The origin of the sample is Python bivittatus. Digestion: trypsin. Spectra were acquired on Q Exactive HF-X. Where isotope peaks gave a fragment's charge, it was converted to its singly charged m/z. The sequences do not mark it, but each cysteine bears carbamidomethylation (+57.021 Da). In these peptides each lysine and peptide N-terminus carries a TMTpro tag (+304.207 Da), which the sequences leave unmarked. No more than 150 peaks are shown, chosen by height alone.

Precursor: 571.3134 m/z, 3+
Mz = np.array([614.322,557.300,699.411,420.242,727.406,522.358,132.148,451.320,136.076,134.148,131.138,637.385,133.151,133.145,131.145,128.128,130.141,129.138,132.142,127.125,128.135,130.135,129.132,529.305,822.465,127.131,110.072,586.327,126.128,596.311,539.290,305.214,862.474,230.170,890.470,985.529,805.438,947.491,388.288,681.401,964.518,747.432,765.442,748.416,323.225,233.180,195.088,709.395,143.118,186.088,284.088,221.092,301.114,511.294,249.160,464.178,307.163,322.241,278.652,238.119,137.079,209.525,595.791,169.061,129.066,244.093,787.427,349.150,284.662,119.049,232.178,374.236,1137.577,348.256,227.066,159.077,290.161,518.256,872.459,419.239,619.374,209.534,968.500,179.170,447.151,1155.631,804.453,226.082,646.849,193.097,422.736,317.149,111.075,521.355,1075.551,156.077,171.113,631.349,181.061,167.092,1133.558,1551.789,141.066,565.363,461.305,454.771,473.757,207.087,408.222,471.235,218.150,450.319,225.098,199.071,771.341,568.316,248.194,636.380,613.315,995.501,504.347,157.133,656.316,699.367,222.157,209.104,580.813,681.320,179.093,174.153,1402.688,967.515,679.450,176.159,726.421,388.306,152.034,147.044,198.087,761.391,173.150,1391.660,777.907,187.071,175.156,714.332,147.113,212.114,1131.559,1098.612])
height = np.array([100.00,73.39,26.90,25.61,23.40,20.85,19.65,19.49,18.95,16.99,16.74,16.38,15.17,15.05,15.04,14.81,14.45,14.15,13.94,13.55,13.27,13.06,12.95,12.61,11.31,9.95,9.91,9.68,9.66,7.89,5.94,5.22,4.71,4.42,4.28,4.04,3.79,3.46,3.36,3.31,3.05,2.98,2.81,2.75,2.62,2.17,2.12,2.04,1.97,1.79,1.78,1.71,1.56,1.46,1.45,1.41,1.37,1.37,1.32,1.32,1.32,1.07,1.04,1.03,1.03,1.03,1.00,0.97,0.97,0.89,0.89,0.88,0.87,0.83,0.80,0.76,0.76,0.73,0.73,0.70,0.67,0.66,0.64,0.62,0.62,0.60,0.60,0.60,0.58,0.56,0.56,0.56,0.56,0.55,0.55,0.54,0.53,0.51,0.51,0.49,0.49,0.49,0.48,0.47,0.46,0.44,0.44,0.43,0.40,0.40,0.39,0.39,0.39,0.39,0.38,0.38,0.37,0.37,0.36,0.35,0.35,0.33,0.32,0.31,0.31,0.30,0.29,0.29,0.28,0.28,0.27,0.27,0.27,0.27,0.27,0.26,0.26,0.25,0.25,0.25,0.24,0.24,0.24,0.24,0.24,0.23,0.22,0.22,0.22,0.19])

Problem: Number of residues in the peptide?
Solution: It has 10 residues.

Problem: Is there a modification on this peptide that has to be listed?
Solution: Yes. Reportable: deamidation on N1.

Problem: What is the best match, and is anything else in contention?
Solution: N[+0.9840]HGLYGQDAK
ID confidence: 99%
Also possible: none

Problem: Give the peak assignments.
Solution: {"451.320": "y1", "522.358": "y2", "637.385": "y3", "765.442": "y4", "822.465": "y5", "985.529": "y6", "1098.612": "y7", "1155.631": "y8", "646.849": "y9++", "420.242": "b1", "557.300": "b2", "614.322": "b3", "727.406": "b4", "890.470": "b5", "947.491": "b6", "1075.551": "b7", "595.791": "b8++", "504.347": "y2-H2O", "619.374": "y3-H2O", "747.432": "y4-H2O", "748.416": "y4-NH3", "804.453": "y5-H2O", "805.438": "y5-NH3", "967.515": "y6-H2O", "968.500": "y6-NH3", "539.290": "b2-H2O", "596.311": "b3-H2O", "709.395": "b4-H2O", "872.459": "b5-H2O", "529.305": "a2", "586.327": "a3", "699.411": "a4", "862.474": "a5", "143.118": "internal GL-CO", "159.077": "internal DA-CO", "167.092": "internal HG-CO", "171.113": "internal GL", "186.088": "internal GQ", "187.071": "internal DA", "193.097": "internal YG-CO", "195.088": "internal HG", "221.092": "internal YG", "244.093": "internal QD", "301.114": "internal GQD", "349.150": "internal YGQ", "464.178": "internal YGQD", "471.235": "internal HGLY", "110.072": "H immonium", "136.076": "Y immonium", "305.214": "tag ion", "126.128": "reporter ion", "127.125": "reporter ion", "127.131": "reporter ion", "128.128": "reporter ion", "128.135": "reporter ion", "129.132": "reporter ion", "129.138": "reporter ion", "130.135": "reporter ion", "130.141": "reporter ion", "131.138": "reporter ion", "131.145": "reporter ion", "132.142": "reporter ion", "132.148": "reporter ion", "133.145": "reporter ion", "133.151": "reporter ion", "134.148": "reporter ion", "111.075": "H immonium iso1", "137.079": "Y immonium iso1"}

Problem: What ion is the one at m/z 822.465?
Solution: m/z 822.465: y5, the last 5 residues (GQDAK), charge 1+.